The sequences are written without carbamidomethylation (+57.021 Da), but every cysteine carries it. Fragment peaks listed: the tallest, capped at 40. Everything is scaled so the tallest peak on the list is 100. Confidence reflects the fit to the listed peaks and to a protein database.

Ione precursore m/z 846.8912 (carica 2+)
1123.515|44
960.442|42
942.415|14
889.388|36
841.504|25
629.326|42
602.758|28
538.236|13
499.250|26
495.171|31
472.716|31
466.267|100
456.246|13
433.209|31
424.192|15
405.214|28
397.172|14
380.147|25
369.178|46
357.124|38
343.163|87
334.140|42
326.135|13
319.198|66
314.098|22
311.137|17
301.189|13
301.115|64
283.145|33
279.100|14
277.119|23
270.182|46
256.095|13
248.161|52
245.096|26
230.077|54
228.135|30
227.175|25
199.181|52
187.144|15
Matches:
1. (+43.01)-LINDAYDSEYFATK | medium
Annotated peaks:
1123.515|44 "y9+"
960.442|42 "y8+"
942.415|14 "y8-H2O+"
889.388|36 "unknown"
841.504|25 "unknown"
629.326|42 "y5+"
602.758|28 "unknown"
538.236|13 "unknown"
499.250|26 "b4+"
495.171|31 "internal YDSE"
472.716|31 "unknown"
466.267|100 "y4+"
456.246|13 "unknown"
433.209|31 "unknown"
424.192|15 "unknown"
405.214|28 "unknown"
397.172|14 "unknown"
380.147|25 "internal SEY"
369.178|46 "unknown"
357.124|38 "unknown"
343.163|87 "internal IND"
334.140|42 "unknown"
326.135|13 "unknown"
319.198|66 "y3+"
314.098|22 "unknown"
311.137|17 "unknown"
301.189|13 "y3-H2O+"
301.115|64 "internal NDA"
283.145|33 "unknown"
279.100|14 "unknown"
277.119|23 "unknown"
270.182|46 "b2+"
256.095|13 "unknown"
248.161|52 "y2+"
245.096|26 "unknown"
230.077|54 "unknown"
228.135|30 "unknown"
227.175|25 "unknown"
199.181|52 "unknown"
187.144|15 "unknown"

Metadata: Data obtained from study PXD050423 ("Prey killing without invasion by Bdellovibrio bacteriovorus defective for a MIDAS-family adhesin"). The sample: organism: Escherichia coli prey with Bdellovibrio bacteriovorus predator; strain: B. bacteriovorus HD100 Δbd0875 on E. coli S17-1; material: empty bdelloplasts enriched by Percoll gradient; genotype: predator deletion of bd0875 (MIDAS adhesin). enzyme=trypsin. Acquired on Q Exactive with HCD.